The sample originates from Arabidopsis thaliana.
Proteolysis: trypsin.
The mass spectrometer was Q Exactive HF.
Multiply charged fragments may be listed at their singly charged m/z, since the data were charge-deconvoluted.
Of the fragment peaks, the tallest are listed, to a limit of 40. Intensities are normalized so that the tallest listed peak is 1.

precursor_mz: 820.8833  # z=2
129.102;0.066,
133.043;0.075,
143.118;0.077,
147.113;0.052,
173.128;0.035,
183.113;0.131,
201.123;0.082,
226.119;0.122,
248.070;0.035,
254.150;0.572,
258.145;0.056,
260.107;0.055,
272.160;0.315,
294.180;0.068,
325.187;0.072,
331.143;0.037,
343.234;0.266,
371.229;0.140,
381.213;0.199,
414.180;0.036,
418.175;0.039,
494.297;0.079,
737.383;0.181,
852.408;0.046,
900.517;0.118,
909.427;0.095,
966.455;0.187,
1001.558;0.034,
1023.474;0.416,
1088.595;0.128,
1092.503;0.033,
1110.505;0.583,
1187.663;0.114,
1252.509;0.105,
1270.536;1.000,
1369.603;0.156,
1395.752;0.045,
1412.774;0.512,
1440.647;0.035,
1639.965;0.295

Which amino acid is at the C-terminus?
Lysine (K)

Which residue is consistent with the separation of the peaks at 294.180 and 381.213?
Here the gap is 87.033, a match for serine (S) with its residue mass of 87.032.

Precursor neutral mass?
1639.752 Da; that is (m/z − 1.00728) times 2.

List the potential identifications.
LSAVC[Carbamidomethyl]SGGGDGGEISFK
Conf.: 99%

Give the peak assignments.
147.113 (y1) | 294.180 (y2) | 381.213 (y3) | 494.297 (y4) | 737.383 (y7) | 852.408 (y8) | 909.427 (y9) | 966.455 (y10) | 1023.474 (y11) | 1110.505 (y12) | 1270.536 (y13) | 1369.603 (y14) | 1440.647 (y15) | 201.123 (b2) | 272.160 (b3) | 371.229 (b4) | 129.102 (y1-H2O) | 1092.503 (y12-H2O) | 183.113 (b2-H2O) | 254.150 (b3-H2O) | 173.128 (a2) | 343.234 (a4) | 248.070 (internal C[Carbamidomethyl]S) | 258.145 (internal SAV) | 260.107 (internal VC[Carbamidomethyl]) | 331.143 (internal AVC[Carbamidomethyl]) | 418.175 (internal SAVC[Carbamidomethyl]) | 133.043 (imm. C(cam))

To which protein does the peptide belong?
Gb|AAD14519.1 (At5g09620, Q9LXC6), residues 84 to 100 (other genes whose proteins hold it: 1).

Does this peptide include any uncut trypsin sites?
No site was missed.

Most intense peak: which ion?
mz=1270.536; ion=y13; description=the last 13 residues (CSGGGDGGEISFK), charge 1+